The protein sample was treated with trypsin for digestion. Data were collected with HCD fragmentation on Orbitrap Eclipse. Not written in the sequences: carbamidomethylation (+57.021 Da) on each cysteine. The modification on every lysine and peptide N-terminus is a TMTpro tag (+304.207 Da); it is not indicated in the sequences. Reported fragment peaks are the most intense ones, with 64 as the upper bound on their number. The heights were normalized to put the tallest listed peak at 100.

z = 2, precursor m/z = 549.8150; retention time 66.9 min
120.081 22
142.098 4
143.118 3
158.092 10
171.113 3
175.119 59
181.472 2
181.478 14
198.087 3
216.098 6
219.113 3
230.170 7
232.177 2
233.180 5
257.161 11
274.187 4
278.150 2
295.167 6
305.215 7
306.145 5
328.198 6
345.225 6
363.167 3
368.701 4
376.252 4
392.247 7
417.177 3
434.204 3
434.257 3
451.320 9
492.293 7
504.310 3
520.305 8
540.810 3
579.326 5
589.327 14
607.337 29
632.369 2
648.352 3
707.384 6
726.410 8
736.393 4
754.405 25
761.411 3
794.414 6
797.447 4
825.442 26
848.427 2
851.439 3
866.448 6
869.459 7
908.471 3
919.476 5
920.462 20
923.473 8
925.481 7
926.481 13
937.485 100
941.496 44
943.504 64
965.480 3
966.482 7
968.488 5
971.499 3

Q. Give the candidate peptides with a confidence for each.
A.
1. SQSFAVR - 0.99

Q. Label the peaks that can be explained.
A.
120.081: Imm-F
158.092: y1-NH3
175.119: y1
257.161: y2-NH3
274.187: y2
305.215: tag ion
306.145: int(SFA)
328.198: y3-NH3
345.225: y3
363.167: int(QSF)
392.247: b1
434.204: int(QSFA)
492.293: y4
520.305: b2
540.810: parent-H2O++
579.326: y5
589.327: b3-H2O
607.337: b3
707.384: y6
726.410: a4
736.393: b4-H2O
754.405: b4
797.447: a5
825.442: b5

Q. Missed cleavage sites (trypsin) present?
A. None present.